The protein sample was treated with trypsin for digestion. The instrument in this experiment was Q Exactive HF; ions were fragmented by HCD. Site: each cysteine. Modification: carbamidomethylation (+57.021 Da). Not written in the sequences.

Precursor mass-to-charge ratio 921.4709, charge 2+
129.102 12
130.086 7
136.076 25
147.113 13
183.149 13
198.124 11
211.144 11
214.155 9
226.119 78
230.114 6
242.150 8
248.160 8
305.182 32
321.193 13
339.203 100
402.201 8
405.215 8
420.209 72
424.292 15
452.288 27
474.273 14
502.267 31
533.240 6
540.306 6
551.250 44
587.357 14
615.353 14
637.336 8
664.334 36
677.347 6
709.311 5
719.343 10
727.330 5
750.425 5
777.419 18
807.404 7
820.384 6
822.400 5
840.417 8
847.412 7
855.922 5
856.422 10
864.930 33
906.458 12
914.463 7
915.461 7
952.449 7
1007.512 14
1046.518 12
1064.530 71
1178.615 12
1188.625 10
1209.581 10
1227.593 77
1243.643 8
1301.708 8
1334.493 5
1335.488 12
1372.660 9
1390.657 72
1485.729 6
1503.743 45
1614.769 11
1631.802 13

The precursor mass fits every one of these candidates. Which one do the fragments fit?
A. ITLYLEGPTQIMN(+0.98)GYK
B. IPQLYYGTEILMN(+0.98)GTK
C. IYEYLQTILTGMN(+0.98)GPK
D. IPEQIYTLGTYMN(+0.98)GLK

The peptide is IPQLYYGTEILMN(+0.98)GTK (B). Number of matched b and y ions: 2 for A, 20 for B, 3 for C and 4 for D.

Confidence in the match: high, 99%
Labelled peaks: 129.10 y1-H2O | 130.09 y1-NH3 | 136.08 immonium Y | 147.11 y1 | 183.15 a2 | 198.12 PQ-CO internal | 211.14 b2 | 214.16 QL-CO internal | 226.12 PQ internal | 242.15 QL internal | 248.16 y2 | 305.18 y3 | 321.19 b3-H2O | 339.20 b3 | 402.20 y4-H2O | 405.22 QLY internal | 420.21 y4 | 424.29 a4 | 452.29 b4 | 502.27 PQLY internal | 533.24 y5-H2O | 551.25 y5 | 587.36 a5 | 615.35 b5 | 664.33 y6 | 777.42 y7 | 807.40 y14-H2O++ | 855.92 y15-H2O++ | 856.42 y15-NH3++ | 864.93 y15++ | 906.46 y8 | 1007.51 y9 | 1046.52 y10-H2O | 1064.53 y10 | 1178.62 b10 | 1209.58 y11-H2O | 1227.59 y11 | 1390.66 y12 | 1485.73 y13-H2O | 1503.74 y13 | 1614.77 y14-NH3 | 1631.80 y14